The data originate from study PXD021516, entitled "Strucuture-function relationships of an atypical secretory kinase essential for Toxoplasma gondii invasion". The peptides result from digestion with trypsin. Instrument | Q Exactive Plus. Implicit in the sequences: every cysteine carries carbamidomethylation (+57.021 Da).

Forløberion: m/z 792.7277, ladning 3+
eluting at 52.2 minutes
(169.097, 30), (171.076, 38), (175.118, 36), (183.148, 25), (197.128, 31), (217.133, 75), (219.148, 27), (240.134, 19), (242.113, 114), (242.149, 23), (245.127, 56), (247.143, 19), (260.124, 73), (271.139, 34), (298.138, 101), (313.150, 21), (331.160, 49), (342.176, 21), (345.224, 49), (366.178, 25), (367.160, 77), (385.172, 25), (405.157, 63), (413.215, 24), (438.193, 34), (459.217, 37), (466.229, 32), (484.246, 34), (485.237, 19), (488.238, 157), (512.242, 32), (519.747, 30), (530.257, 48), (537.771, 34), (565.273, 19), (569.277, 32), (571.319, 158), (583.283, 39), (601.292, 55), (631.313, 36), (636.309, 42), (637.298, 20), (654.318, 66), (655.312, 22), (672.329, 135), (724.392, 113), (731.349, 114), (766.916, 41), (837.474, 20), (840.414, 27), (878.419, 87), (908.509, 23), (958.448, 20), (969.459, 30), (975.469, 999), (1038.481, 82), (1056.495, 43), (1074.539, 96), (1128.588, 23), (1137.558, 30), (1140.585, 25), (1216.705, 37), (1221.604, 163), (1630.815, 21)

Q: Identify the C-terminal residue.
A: R (arginine).

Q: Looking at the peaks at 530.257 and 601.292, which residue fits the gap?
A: Gap of 71.035 observed, consistent with residue mass 71.037 for alanine (A).

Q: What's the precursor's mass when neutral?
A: It comes to 2375.161 Da, via (m/z − 1.00728) × 3.

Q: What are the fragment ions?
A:
mz,ion
175.118,y1 +R
345.224,y3 +LG
571.319,y5 +PE
731.349,y6 +C
366.178,y6²⁺
878.419,y7 +F
975.469,y8 +P
488.238,y8²⁺
1074.539,y9 +V
537.771,y9²⁺
1221.604,y10 +F
260.124,b3 +STA
331.160,b4 +A
459.217,b5 +Q
530.257,b6 +A
601.292,b7 +A
672.329,b8 +A
840.414,b10 +PA
969.459,b11 +E
1056.495,b12 +S
958.448,y8-NH3
171.076,b2-H2O
242.113,b3-H2O
313.150,b4-H2O
512.242,b6-H2O
583.283,b7-H2O
654.318,b8-H2O
1038.481,b12-H2O
1137.558,b13-H2O
169.097,internal AP
197.128,internal VP
217.133,internal PF-CO
219.148,internal VF-CO
240.134,internal AAP
245.127,internal PF
247.143,internal VF
271.139,internal AAQ
298.138,internal PAE
342.176,internal AAQA
385.172,internal PAES
405.157,internal PFC

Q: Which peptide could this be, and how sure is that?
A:
1. STAAQAAAPAESVFVPFCPELGR, 0.99
Probably co-isolated: TTGIVLDSGDGVSHTVPIYEGYALPHAIMR (4+), giving y6 724.392, y7 837.474, y8 908.509, y10 1128.588